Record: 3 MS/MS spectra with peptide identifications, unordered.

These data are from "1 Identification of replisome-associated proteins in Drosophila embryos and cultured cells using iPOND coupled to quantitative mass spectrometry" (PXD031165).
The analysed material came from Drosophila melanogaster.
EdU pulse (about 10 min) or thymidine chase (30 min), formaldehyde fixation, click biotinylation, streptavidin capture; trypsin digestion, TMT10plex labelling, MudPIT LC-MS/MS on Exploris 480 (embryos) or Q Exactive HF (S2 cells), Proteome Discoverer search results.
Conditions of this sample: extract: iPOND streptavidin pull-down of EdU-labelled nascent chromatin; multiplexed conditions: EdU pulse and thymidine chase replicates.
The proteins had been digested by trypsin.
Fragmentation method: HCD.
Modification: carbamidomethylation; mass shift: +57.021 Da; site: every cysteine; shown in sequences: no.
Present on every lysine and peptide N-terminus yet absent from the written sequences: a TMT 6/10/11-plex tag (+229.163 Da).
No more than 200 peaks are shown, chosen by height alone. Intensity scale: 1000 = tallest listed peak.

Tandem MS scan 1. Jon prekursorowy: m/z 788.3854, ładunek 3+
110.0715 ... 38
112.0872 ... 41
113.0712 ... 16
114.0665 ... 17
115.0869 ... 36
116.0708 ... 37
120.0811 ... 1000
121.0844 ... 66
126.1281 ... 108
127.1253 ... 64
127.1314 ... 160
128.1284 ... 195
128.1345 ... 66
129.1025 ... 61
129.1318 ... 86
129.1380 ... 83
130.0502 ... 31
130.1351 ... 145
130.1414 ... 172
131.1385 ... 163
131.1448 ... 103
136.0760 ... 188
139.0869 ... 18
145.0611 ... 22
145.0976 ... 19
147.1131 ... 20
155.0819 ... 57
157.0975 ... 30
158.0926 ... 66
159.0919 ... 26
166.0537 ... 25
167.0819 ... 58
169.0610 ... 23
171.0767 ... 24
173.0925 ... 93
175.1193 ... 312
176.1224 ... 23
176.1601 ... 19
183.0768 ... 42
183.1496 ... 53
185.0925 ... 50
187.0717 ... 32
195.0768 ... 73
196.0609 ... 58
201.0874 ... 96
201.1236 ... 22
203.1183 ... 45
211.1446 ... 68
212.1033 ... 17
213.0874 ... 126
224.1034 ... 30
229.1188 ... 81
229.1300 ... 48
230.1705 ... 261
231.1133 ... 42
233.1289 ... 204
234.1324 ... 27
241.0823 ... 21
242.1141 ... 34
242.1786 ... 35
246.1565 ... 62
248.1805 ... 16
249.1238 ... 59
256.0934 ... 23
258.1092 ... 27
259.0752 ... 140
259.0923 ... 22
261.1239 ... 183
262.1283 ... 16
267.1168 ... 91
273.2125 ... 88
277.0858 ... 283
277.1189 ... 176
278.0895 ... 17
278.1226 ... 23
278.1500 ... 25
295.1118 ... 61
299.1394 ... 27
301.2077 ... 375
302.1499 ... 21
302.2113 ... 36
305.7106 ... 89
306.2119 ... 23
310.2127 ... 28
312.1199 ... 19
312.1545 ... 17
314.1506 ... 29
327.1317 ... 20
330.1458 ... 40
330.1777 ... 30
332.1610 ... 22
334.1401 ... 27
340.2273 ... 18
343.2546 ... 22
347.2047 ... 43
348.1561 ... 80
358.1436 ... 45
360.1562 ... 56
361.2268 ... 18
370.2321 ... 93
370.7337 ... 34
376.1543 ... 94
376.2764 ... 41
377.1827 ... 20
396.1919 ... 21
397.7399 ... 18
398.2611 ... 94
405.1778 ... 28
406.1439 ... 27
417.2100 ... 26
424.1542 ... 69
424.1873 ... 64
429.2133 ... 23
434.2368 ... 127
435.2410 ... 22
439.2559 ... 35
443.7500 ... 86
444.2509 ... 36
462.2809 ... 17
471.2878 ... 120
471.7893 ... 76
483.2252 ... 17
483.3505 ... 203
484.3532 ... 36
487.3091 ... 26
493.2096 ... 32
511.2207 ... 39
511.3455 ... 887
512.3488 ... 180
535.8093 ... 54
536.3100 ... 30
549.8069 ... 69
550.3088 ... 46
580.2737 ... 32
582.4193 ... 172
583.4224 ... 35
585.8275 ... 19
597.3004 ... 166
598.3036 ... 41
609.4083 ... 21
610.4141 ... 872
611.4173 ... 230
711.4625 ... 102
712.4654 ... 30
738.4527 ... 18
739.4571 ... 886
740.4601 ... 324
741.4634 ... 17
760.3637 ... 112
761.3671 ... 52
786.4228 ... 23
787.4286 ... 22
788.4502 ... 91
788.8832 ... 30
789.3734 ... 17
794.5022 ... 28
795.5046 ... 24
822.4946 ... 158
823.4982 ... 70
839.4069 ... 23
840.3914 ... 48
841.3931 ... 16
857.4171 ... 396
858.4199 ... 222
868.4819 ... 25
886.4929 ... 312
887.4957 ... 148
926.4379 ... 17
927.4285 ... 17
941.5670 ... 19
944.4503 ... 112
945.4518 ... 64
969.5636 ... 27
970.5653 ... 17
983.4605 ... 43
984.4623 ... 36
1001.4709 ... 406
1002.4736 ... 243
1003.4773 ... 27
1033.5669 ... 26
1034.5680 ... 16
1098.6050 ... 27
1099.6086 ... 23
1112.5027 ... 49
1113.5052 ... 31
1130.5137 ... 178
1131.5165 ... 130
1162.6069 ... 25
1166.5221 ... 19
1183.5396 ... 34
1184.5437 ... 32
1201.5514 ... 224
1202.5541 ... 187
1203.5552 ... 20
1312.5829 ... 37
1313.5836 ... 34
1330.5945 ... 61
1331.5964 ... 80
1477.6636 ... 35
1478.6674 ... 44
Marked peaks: 175.12 [y1], 246.16 [y2], 347.20 [y3], 434.24 [y4], 597.30 [y5], 760.36 [y6], 857.42 [y7], 429.21 [y7++], 944.45 [y8], 1001.47 [y9], 1130.51 [y10], 1201.55 [y11], 1330.59 [y12], 1477.66 [y13], 301.21 [b1], 398.26 [b2], 511.35 [b3], 610.41 [b4], 739.46 [b5], 886.49 [b6], 1033.57 [b7], 1162.61 [b8], 158.09 [y1-NH3], 229.13 [y2-NH3], 330.18 [y3-NH3], 417.21 [y4-NH3], 580.27 [y5-NH3], 839.41 [y7-H2O], 840.39 [y7-NH3], 926.44 [y8-H2O], 927.43 [y8-NH3], 1112.50 [y10-H2O], 1183.54 [y11-H2O], 1312.58 [y12-H2O], 822.49 [b6-CH4SO], 868.48 [b6-H2O], 969.56 [b7-CH4SO], 1098.61 [b8-CH4SO], 273.21 [a1], 483.35 [a3], 582.42 [a4], 711.46 [a5], 145.06 [internal GS], 145.10 [internal TA-CO], 155.08 [internal TA-H2O], 157.10 [internal SP-CO], 167.08 [internal SP-H2O], 169.06 [internal EG-H2O], 173.09 [internal TA], 183.08 [internal EA-H2O], 183.15 [internal PI-CO], 185.09 [internal SP], 187.07 [internal EG], 201.09 [internal EA], 201.12 [internal VE-CO], 211.14 [internal PI], 224.10 [internal GSP-H2O], 229.12 [internal VE], 233.13 [internal PY-CO], 242.11 [internal GSP], 249.12 [internal FE-CO], 258.11 [internal AEG], 259.08 [internal EM[Oxidation]-H2O], 261.12 [internal PY], 267.12 [internal M[Oxidation]F-CO], 277.09 [internal EM[Oxidation]], 277.12 [internal FE], 295.11 [internal M[Oxidation]F], 310.21 [internal PIV], 330.15 [internal FEA-H2O], 348.16 [internal FEA], 358.14 [internal VEM[Oxidation]-H2O], 376.15 [internal VEM[Oxidation]], 405.18 [internal GSPY], 406.14 [internal EM[Oxidation]F-H2O], 424.15 [internal EM[Oxidation]F], 424.19 [internal PYY], 439.26 [internal PIVE], 511.22 [internal SPYY], 112.09 [immonium R-NH3], 120.08 [immonium F], 136.08 [immonium Y], 230.17 [intact tag], 126.13 [reporter], 127.13 [reporter], 127.13 [reporter], 128.13 [reporter], 128.13 [reporter], 129.13 [reporter], 129.14 [reporter], 130.14 [reporter], 130.14 [reporter], 131.14 [reporter], 131.14 [reporter], 121.08 [immonium F isotope], 176.12 [y1 isotope], 234.13 [internal PY-CO isotope], 262.13 [internal PY isotope], 278.09 [internal EM[Oxidation] isotope], 278.12 [internal FE isotope], 302.21 [b1 isotope], 435.24 [y4 isotope], 484.35 [a3 isotope], 512.35 [b3 isotope], 583.42 [a4 isotope], 598.30 [y5 isotope], 611.42 [b4 isotope], 712.47 [a5 isotope], 740.46 [b5 isotope], 741.46 [b5 2nd isotope], 761.37 [y6 isotope], 823.50 [b6-CH4SO isotope], 841.39 [y7-NH3 isotope], 858.42 [y7 isotope], 887.50 [b6 isotope], 945.45 [y8 isotope], 970.57 [b7-CH4SO isotope], 1002.47 [y9 isotope], 1003.48 [y9 2nd isotope], 1034.57 [b7 isotope], 1099.61 [b8-CH4SO isotope], 1113.51 [y10-H2O isotope], 1131.52 [y10 isotope], 1184.54 [y11-H2O isotope], 1202.55 [y11 isotope], 1203.56 [y11 2nd isotope], 1313.58 [y12-H2O isotope], 1331.60 [y12 isotope], 1478.67 [y13 isotope]
Sequence: APIVEM[Oxidation]FEAEGSPYYSTAR
Probability: 0.99
Runners-up: -

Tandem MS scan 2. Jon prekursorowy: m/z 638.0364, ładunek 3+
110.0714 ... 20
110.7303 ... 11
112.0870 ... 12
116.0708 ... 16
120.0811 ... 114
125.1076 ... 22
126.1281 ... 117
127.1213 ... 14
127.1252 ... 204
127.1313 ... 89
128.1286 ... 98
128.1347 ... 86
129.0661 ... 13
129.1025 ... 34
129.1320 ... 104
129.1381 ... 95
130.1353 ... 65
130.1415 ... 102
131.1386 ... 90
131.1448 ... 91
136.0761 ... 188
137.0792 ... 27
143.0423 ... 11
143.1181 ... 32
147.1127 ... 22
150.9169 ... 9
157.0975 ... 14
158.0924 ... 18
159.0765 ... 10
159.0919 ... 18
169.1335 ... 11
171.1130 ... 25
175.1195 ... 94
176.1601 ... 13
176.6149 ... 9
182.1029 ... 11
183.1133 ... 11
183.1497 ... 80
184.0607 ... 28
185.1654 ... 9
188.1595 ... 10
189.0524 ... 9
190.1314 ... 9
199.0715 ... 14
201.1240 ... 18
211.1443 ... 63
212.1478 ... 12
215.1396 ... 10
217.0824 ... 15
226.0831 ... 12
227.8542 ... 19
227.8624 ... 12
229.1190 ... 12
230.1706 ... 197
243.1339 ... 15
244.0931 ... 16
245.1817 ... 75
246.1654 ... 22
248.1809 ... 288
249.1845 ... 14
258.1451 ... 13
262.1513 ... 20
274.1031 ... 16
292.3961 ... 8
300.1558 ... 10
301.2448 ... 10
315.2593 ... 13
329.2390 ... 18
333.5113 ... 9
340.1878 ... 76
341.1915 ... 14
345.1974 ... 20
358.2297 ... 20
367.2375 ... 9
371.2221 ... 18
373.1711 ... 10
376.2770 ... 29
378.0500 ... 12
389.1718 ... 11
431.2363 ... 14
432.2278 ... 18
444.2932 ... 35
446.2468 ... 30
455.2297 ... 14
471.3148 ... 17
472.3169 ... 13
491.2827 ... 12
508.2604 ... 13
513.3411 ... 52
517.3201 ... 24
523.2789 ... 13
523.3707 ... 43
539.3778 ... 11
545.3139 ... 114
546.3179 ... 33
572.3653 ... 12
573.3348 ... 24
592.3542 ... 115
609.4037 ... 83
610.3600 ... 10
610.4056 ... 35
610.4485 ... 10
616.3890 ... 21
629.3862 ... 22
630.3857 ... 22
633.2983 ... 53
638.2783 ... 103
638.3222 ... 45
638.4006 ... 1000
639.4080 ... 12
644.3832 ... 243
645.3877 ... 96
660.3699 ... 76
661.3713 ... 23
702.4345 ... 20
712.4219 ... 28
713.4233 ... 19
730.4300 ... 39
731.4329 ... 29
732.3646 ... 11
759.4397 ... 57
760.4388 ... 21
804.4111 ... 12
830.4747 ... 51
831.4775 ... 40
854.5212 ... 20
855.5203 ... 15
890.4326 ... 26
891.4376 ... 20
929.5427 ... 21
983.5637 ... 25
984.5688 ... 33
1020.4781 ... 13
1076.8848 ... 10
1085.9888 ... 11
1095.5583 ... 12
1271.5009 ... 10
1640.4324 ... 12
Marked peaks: 175.12 [y1], 444.29 [y4], 573.33 [y5], 660.37 [y6], 759.44 [y7], 830.47 [y8], 929.54 [y9], 345.20 [b1], 432.23 [b2], 545.31 [b3], 644.38 [b4], 854.52 [b6], 983.56 [b7], 158.09 [y1-NH3], 517.32 [a3], 616.39 [a4], 258.15 [internal AVS], 274.10 [internal SEG], 300.16 [internal EVA], 340.19 [internal PLE], 373.17 [internal VSEG], 112.09 [immonium R-NH3], 230.17 [intact tag], 126.13 [reporter], 127.12 [reporter], 127.13 [reporter], 127.13 [reporter], 128.13 [reporter], 128.13 [reporter], 129.13 [reporter], 129.14 [reporter], 130.14 [reporter], 130.14 [reporter], 131.14 [reporter], 131.14 [reporter], 341.19 [internal PLE isotope], 546.32 [b3 isotope], 645.39 [b4 isotope], 661.37 [y6 isotope], 760.44 [y7 isotope], 831.48 [y8 isotope], 855.52 [b6 isotope]
Sequence: DSLVPLEVAVSEGLVR
Probability: 0.99
Runners-up: -

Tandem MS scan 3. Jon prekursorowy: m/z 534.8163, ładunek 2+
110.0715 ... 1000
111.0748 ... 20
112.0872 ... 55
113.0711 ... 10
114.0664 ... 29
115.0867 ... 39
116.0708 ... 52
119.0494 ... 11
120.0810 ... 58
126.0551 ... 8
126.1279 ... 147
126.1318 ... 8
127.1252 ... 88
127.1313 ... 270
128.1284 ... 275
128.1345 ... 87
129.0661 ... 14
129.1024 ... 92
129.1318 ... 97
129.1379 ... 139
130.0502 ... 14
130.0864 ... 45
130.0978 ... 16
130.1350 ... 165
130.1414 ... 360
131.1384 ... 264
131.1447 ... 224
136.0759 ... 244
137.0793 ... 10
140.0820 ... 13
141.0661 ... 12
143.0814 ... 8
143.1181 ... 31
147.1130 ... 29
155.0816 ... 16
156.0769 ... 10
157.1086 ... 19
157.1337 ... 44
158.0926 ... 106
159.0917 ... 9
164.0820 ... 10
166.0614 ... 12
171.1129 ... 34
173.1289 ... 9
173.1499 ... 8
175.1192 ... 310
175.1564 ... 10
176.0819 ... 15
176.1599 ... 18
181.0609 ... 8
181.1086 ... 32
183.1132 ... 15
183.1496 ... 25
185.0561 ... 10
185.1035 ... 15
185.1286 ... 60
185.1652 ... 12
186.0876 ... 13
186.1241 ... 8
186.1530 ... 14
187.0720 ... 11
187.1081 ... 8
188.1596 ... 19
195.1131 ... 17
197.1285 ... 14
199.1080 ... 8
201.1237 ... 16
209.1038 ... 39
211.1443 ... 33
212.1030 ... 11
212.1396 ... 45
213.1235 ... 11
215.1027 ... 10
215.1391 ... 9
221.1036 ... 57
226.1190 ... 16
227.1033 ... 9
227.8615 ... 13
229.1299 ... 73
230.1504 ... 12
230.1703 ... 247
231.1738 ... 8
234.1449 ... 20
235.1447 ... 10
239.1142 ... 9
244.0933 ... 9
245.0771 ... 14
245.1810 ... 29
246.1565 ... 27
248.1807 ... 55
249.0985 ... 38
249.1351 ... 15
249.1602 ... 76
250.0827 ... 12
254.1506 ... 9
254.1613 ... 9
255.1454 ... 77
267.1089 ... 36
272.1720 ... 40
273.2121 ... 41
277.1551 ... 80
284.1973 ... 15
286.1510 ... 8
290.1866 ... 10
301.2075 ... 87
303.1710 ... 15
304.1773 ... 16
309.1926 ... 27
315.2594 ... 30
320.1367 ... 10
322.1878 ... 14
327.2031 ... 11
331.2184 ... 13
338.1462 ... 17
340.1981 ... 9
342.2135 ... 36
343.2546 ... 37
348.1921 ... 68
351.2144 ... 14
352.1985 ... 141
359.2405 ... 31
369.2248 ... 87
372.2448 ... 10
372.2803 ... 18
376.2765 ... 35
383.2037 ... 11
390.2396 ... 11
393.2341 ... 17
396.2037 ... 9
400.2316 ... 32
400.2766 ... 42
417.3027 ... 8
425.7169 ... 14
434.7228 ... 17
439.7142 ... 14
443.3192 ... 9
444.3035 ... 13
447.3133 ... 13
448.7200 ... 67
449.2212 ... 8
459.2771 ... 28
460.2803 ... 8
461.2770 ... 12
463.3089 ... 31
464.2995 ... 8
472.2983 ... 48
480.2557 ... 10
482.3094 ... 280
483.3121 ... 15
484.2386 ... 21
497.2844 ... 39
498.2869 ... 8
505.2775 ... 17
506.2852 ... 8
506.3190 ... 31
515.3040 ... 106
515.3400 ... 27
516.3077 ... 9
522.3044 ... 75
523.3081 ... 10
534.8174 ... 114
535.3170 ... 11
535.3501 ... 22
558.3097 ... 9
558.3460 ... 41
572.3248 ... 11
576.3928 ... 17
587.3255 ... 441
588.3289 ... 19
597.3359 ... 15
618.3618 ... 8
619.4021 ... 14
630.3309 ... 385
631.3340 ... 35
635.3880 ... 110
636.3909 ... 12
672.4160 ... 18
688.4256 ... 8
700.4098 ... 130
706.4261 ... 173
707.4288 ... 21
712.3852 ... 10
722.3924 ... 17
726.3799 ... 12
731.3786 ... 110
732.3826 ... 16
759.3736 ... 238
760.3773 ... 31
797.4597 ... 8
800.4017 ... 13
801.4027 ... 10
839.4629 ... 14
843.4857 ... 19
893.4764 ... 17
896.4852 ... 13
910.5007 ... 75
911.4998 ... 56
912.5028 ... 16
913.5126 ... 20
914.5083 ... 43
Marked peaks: 175.12 [y1], 272.17 [y2], 369.22 [y3], 482.31 [y4], 597.34 [y5], 726.38 [y6], 343.25 [b1], 472.30 [b2], 587.33 [b3], 700.41 [b4], 797.46 [b5], 157.11 [y1-H2O], 158.09 [y1-NH3], 254.16 [y2-H2O], 255.15 [y2-NH3], 351.21 [y3-H2O], 352.20 [y3-NH3], 464.30 [y4-H2O], 315.26 [a1], 444.30 [a2], 672.42 [a4], 534.82 [precursor++], 112.09 [immonium R-NH3], 230.17 [intact tag], 126.13 [reporter], 126.13 [reporter], 127.13 [reporter], 127.13 [reporter], 128.13 [reporter], 128.13 [reporter], 129.13 [reporter], 129.14 [reporter], 130.14 [reporter], 130.14 [reporter], 131.14 [reporter], 131.14 [reporter], 231.17 [intact tag isotope], 483.31 [y4 isotope], 535.32 [precursor++ isotope], 588.33 [b3 isotope]
Sequence: LEDLPPR
Probability: 0.99
Runners-up: -